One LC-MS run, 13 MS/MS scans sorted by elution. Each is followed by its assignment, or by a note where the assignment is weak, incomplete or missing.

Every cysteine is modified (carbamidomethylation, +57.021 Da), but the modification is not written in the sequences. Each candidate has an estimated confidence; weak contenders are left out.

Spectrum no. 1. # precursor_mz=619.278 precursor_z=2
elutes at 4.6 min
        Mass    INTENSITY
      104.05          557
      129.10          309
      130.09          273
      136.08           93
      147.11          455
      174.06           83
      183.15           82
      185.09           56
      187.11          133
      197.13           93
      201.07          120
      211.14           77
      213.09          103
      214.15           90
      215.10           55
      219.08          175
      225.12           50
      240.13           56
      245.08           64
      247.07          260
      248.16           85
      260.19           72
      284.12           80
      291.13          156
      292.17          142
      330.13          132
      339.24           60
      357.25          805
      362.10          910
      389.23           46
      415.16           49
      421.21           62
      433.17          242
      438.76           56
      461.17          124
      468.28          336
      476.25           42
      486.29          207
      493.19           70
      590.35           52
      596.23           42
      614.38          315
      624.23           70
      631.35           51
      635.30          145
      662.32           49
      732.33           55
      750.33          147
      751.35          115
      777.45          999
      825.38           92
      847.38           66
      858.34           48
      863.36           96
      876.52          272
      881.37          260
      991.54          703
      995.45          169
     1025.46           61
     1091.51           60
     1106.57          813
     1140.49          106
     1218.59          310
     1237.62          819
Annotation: no ion series assigned
Peptide matches: no confident match

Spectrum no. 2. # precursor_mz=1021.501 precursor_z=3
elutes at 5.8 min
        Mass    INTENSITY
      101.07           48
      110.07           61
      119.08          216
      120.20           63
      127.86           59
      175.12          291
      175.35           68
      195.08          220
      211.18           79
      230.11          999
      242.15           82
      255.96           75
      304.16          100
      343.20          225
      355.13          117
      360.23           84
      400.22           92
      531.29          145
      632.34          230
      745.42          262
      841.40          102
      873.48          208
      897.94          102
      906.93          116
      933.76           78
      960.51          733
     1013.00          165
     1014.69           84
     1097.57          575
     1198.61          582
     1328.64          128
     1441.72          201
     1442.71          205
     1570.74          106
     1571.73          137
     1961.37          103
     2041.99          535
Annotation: no ion series assigned
Peptide matches: unknown

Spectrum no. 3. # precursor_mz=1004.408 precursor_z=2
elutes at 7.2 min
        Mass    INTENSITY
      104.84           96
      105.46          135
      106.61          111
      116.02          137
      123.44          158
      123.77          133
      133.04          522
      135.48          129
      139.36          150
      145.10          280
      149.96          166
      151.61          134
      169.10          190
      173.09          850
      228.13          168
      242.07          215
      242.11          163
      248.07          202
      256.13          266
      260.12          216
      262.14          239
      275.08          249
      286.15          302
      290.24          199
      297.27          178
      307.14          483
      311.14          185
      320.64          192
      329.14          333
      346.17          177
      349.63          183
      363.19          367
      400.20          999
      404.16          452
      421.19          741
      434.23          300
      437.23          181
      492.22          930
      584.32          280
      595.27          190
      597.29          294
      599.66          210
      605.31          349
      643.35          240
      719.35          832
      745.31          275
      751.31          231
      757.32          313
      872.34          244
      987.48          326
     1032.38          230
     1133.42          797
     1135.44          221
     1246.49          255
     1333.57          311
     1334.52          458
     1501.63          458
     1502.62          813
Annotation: 173.09 [b2+], 1502.62 [y13+ isotope], 1133.42 [y9+], 133.04 [Imm-C(cam)], 1501.63 [y13+], 363.19 [y3+], 329.14 [b4-H2O+], 757.32 [y6+], 434.23 [y4+], 597.29 [y5+], 145.10 [a2+], 256.13 [internal-PAS], 1246.49 [y10+], 872.34 [y7+], 262.14 [y2+], 751.31 [y13++], 1032.38 [y8+], 260.12 [b3+], 242.11 [b3-H2O+]
Peptide matches:
* TASSCPASLTCDCYATDK [very strong]
Theoretical neutral mass: 2006.8020 Da

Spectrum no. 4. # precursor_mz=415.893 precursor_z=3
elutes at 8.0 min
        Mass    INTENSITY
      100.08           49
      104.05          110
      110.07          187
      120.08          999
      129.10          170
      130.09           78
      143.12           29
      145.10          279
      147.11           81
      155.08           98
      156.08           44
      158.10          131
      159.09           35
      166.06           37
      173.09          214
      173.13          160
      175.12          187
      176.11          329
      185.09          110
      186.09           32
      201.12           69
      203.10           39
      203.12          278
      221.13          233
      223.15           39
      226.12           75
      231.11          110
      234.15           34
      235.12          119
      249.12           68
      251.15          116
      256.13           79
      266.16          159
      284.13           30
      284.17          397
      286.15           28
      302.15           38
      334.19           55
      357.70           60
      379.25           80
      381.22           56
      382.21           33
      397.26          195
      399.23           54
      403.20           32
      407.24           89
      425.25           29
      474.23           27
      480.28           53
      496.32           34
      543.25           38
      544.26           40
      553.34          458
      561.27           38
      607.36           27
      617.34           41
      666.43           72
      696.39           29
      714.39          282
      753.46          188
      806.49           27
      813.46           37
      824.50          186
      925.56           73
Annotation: 120.08 [Imm-F], 714.39 [y6+], 203.12 [a2+], 110.07 [Imm-H], 129.10 [y1-H2O+], 104.05 [Imm-M], 231.11 [b2+], 407.24 [y7++], 147.11 [y1+], 130.09 [y1-NH3+], 357.70 [y6++], 381.22 [y3+], 334.19 [internal-VPH], 480.28 [y4+], 617.34 [y5+], 813.46 [y7+], 234.15 [y2+], 696.39 [y6-H2O+]
Peptide matches:
* MVTTVPHVFSK [very strong]
Theoretical neutral mass: 1244.6587 Da

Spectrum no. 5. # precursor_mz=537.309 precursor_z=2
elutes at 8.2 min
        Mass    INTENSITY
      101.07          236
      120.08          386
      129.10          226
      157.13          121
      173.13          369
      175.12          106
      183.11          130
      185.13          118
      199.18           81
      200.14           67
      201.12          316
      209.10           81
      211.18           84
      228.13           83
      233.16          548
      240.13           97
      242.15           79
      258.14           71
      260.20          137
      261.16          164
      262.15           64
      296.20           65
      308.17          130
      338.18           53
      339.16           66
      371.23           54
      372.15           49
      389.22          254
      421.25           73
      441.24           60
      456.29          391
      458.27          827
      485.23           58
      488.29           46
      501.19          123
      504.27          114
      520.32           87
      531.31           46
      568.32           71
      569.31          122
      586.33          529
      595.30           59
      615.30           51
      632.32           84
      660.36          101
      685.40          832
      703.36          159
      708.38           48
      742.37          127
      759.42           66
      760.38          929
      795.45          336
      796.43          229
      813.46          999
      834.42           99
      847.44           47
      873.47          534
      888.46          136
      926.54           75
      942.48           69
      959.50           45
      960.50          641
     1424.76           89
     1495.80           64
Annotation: 813.46 [y7+], 685.40 [y6+], 458.27 [y4+], 233.16 [a2+], 586.33 [y5+], 120.08 [Imm-F], 795.45 [b7-NH3+], 389.22 [b3+], 101.07 [Imm-Q], 796.43 [y7-NH3+], 261.16 [b2+], 569.31 [y5-NH3+], 175.12 [y1+], 228.13 [internal-QV], 242.15 [internal-LQ], 926.54 [y8+], 568.32 [y5-H2O+], 200.14 [internal-QV-CO], 262.15 [y2+], 441.24 [y4-NH3+], 488.29 [b4+]
Peptide matches:
* FLQVQPVSR [very strong]
Theoretical neutral mass: 1072.6029 Da

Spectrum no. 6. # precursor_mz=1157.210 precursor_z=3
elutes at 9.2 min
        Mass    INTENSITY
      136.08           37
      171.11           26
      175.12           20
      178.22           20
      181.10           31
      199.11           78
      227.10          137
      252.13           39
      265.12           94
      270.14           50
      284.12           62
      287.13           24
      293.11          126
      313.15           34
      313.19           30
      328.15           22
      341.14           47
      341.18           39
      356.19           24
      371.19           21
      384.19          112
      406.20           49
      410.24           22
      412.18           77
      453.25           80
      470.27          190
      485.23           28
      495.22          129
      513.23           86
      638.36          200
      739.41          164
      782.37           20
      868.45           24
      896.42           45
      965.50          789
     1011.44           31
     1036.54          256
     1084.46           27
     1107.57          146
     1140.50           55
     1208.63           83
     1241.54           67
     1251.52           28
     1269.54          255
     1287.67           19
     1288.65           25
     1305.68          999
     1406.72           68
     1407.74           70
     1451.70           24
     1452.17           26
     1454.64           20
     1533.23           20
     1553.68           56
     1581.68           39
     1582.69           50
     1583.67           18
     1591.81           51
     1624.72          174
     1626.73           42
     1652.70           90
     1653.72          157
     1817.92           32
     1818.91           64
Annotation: 1305.68 [y13+], 965.50 [y9+], 1036.54 [y10+], 1269.54 [b11+], 638.36 [y6+], 470.27 [y4+], 1624.72 [a16+], 739.41 [y7+], 1107.57 [y11+], 227.10 [internal-EP], 293.11 [b2+], 384.19 [internal-PSGAA], 265.12 [a2+], 1652.70 [b16+], 513.23 [internal-PEGGAT], 1208.63 [y12+], 453.25 [y4-NH3+], 199.11 [internal-TP], 412.18 [internal-PEGGA], 1406.72 [y14+], 1241.54 [a11+], 284.12 [internal-PEG], 1553.68 [a15+], 1140.50 [b10+], 1591.81 [y17+], 270.14 [internal-ATP], 406.20 [b3+], 341.14 [internal-PEGG], 896.42 [b8+], 252.13 [internal-ATP-H2O], 341.18 [internal-PTAA], 1581.68 [b15+], 136.08 [Imm-Y], 313.15 [internal-PSGA], 181.10 [internal-TP-H2O], 1011.44 [b9+], 1251.52 [b11-H2O+], 171.11 [internal-TP-CO], 1288.65 [y13-NH3+], 868.45 [y8+], 356.19 [y3-NH3+], 287.13 [internal-SGAA], 328.15 [internal-PET], 371.19 [internal-ATPT], 175.12 [y1+], 1287.67 [y13-H2O+]
Peptide matches:
* EYLYGGGRDEEPSGAAPEGGATPTAAPETPAPPTR [very strong]
Theoretical neutral mass: 3468.6070 Da

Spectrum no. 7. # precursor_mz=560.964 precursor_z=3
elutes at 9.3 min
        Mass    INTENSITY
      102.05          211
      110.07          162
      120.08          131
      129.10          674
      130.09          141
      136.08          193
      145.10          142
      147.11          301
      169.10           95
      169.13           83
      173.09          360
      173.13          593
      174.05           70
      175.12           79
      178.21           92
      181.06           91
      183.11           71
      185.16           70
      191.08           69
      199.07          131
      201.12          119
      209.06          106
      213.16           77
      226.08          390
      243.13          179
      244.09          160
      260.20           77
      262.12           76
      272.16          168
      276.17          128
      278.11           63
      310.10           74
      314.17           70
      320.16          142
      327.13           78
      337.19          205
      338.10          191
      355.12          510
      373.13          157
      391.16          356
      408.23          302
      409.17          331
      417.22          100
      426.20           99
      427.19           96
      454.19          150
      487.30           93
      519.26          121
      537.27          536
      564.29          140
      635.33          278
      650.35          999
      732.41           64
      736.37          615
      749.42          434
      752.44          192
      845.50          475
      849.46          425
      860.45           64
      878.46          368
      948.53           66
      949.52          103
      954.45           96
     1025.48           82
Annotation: no ion series assigned
Peptide matches: unidentified

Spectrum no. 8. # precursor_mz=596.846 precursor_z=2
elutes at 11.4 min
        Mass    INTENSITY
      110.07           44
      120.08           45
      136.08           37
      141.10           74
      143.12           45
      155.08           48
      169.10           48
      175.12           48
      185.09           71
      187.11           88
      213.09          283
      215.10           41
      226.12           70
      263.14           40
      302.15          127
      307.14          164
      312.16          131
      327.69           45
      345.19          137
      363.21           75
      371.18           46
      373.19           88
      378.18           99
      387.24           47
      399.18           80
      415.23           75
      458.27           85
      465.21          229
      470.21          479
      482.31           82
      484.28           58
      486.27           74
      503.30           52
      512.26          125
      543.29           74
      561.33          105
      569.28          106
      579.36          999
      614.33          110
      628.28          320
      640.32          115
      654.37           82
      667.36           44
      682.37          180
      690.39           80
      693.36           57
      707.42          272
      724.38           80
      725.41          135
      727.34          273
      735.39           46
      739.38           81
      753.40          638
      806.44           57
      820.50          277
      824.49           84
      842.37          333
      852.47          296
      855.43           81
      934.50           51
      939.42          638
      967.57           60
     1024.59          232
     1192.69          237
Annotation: 579.36 [y5+], 820.50 [y7+], 707.42 [y6+], 1192.69 [p+], 1024.59 [y9+], 345.19 [a4+], 302.15 [internal-PGF], 614.33 [b6+], 561.33 [y10++], 373.19 [b4+], 458.27 [a5+], 482.31 [y4+], 690.39 [y6-NH3+], 415.23 [internal-PGFL], 543.29 [internal-PGFLQ], 486.27 [b5+], 141.10 [a2+], 226.12 [b3+], 967.57 [y8+], 169.10 [b2+], 175.12 [y1+], 120.08 [Imm-F]
Peptide matches:
* APGFLQPPPLR [very strong]
Theoretical neutral mass: 1191.6764 Da
Probable co-eluting peptide: DVVEHLLQMGANVHAR, charge 3, m/z 596.98; its peaks: 215.10 [b2+], 667.36 [y6+], 693.36 [b6+], 724.38 [y7+], 806.44 [b7+], 855.43 [y8+], 934.50 [b8+]

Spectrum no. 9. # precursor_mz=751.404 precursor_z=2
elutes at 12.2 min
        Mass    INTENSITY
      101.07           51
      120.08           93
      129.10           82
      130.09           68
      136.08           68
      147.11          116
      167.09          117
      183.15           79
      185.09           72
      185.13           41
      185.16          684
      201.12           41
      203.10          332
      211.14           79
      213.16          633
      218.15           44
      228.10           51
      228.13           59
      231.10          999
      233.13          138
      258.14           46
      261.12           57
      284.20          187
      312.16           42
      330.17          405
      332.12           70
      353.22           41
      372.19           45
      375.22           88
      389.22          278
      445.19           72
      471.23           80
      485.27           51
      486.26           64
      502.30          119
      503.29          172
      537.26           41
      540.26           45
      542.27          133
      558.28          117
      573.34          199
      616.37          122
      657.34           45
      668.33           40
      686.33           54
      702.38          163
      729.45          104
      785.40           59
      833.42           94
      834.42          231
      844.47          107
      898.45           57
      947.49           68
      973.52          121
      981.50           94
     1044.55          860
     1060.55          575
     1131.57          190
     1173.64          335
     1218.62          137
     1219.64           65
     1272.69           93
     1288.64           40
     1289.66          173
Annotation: no ion series assigned
Peptide matches: not identified

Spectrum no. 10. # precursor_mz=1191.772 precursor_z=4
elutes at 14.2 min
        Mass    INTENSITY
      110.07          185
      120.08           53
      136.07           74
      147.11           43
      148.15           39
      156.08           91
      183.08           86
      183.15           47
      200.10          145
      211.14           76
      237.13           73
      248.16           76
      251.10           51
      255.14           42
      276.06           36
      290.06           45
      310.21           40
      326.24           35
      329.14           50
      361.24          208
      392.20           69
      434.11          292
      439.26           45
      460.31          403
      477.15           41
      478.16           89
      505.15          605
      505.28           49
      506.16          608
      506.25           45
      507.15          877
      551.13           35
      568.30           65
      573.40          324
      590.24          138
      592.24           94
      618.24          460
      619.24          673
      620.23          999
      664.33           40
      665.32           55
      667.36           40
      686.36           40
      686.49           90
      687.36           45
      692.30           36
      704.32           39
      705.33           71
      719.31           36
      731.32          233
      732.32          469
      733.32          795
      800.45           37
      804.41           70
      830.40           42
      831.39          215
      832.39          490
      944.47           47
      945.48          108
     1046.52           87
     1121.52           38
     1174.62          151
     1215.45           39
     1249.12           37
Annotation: no ion series assigned
Peptide matches: unidentified

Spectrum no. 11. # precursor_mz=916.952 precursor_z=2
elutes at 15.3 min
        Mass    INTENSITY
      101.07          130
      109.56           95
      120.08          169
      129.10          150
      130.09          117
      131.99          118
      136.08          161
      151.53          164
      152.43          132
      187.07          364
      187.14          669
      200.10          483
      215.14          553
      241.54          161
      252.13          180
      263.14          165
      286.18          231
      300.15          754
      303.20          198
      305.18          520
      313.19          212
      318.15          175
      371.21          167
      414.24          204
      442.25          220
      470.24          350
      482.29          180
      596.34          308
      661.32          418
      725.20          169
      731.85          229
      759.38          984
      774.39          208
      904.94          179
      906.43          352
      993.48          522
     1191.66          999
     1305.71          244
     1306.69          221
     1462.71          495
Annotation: 759.38 [y7+], 300.15 [b3+], 993.48 [y9+], 305.18 [y3+], 1462.71 [y14+], 187.07 [b2+], 906.43 [y8+], 470.24 [internal-PGPFA], 731.85 [y14++], 252.13 [internal-PGP], 120.08 [Imm-F], 129.10 [y1-H2O+], 130.09 [y1-NH3+]
Peptide matches:
* DALAPGPFASFPNGWTGK [strong]
Theoretical neutral mass: 1831.8893 Da

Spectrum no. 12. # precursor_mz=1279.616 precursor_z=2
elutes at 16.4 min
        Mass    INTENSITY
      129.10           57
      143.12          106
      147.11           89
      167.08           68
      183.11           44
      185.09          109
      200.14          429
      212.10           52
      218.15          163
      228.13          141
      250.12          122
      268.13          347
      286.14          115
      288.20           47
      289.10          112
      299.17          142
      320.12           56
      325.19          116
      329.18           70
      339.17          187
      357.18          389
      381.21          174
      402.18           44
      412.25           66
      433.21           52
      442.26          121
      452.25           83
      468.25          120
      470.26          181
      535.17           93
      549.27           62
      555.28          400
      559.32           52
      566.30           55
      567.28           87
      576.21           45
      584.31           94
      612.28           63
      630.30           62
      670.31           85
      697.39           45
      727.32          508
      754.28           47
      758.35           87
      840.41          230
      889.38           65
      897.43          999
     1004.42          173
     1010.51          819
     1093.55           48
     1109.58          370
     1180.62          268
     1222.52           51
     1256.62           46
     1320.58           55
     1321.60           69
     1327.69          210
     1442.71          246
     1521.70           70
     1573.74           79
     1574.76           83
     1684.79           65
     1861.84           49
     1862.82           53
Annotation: 897.43 [y9+], 1010.51 [y10+], 727.32 [y7+], 200.14 [a2+], 555.28 [y5+], 357.18 [internal-PSTA], 1109.58 [y11+], 268.13 [internal-PST-H2O], 1180.62 [y12+], 1442.71 [y14+], 840.41 [y8+], 1327.69 [y13+], 470.26 [internal-PSTAL], 381.21 [y3+], 218.15 [y2+], 228.13 [b2+], 468.25 [y4+], 325.19 [b3+], 286.14 [internal-PST], 289.10 [internal-CQ], 185.09 [internal-PS], 584.31 [b6+], 535.17 [internal-CQMD], 147.11 [y1+], 567.28 [b6-NH3+], 670.31 [y6+], 1574.76 [y15+ isotope], 1573.74 [y15+], 167.08 [internal-PS-H2O], 1684.79 [y16-NH3+], 129.10 [y1-H2O+], 566.30 [b6-H2O+], 433.21 [internal-DFAV], 1861.84 [y17+], 697.39 [b7+], 402.18 [internal-LCQ]
Peptide matches:
* NLPSTALCQMDFAVLGLGDSSYAK [very strong]
Theoretical neutral mass: 2557.2193 Da

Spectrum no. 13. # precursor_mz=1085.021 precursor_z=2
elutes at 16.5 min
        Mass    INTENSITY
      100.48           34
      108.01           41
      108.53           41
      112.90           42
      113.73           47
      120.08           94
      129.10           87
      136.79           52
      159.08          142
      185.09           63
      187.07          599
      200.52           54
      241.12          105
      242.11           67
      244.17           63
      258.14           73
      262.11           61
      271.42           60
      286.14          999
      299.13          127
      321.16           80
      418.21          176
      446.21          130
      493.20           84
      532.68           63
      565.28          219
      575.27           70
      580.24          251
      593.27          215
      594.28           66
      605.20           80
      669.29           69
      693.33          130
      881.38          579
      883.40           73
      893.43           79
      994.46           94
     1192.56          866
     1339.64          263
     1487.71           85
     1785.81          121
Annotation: 286.14 [b3+], 1192.56 [y11+], 187.07 [b2+], 881.38 [y8+], 1339.64 [y12+], 580.24 [y5+], 593.27 [internal-PSGGFF], 159.08 [a2+], 693.33 [y6+], 299.13 [internal-PSGG], 120.08 [Imm-F], 994.46 [y9+], 129.10 [y1-H2O+], 493.20 [y4+], 258.14 [a3+], 242.11 [internal-PSG], 185.09 [internal-PS]
Peptide matches:
* DAVVPSGGFFPTIGMLSCGEK [strong]
Theoretical neutral mass: 2168.0282 Da

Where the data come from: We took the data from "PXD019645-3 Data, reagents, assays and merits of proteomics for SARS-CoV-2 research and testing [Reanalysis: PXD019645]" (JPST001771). The study provides deep proteomes of cell line models used in SARS-CoV-2 research (Calu-3, Caco-2, ACE2-transfected A549, Vero E6) and follows proteome changes upon SARS-CoV-2 infection of Vero E6 cells. It also builds spectral libraries for DIA and PRM assays of viral proteins. Conditions of this sample: material: cells. Digestion: trypsin. Acquisition was done on Orbitrap Fusion Lumos.